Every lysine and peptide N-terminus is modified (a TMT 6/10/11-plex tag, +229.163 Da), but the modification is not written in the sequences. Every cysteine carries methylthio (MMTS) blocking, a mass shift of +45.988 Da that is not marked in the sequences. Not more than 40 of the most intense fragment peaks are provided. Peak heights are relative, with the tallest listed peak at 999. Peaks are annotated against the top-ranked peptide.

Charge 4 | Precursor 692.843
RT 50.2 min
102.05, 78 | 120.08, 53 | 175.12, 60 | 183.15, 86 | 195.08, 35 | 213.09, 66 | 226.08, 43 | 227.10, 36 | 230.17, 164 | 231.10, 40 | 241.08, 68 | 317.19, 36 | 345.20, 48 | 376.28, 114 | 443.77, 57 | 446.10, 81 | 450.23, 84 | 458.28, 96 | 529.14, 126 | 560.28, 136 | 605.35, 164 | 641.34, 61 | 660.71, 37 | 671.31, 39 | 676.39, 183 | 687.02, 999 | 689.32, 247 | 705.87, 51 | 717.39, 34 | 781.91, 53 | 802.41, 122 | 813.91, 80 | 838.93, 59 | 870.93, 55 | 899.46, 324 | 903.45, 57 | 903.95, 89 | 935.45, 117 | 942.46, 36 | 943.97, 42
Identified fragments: 175.12 [y1+]; 317.19 [y3+]; 560.28 [y5+]; 689.32 [y6+]; 802.41 [y7+]; 899.46 [y8+]; 450.23 [y8++]; 345.20 [b1+]; 458.28 [b2+]; 605.35 [b3+]; 676.39 [b4+]; 705.87 [b8++]; 813.91 [b10++]; 870.93 [b11++]; 935.45 [b12++]; 671.31 [y6-H2O+]; 227.10 [int. EP]; 102.05 [Imm-E]; 120.08 [Imm-F]; 230.17 [cleaved tag]
Interpretation: DIFAM[+15.9949]DDKSENEPIENEAAR (99%)
Modified residues: oxidation on M5 | Formula: C111[13C]8H188N28[15N]2O43S | Calculated mass: 2767.3376 Da | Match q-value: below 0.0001 | Protein match: Succinate--CoA ligase [GDP-forming] subunit beta, mitochondrial (Suclg2, Q9Z2I8) | Taxon: Mus musculus | Order not fixed by the main ion series: M5-K8, S9-E10, N16-E17

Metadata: The sample derives from Mus musculus. Conditions of this sample: strain: C57BL/6J; material: quadriceps muscle; extract: TiO2 phosphopeptide enrichment (acetyl-lysine flow-through); sex: male; mixed groups: young, aged, aged + Corylin, pooled reference. The digesting enzyme was trypsin. Instrument for these spectra: Orbitrap Fusion Lumos.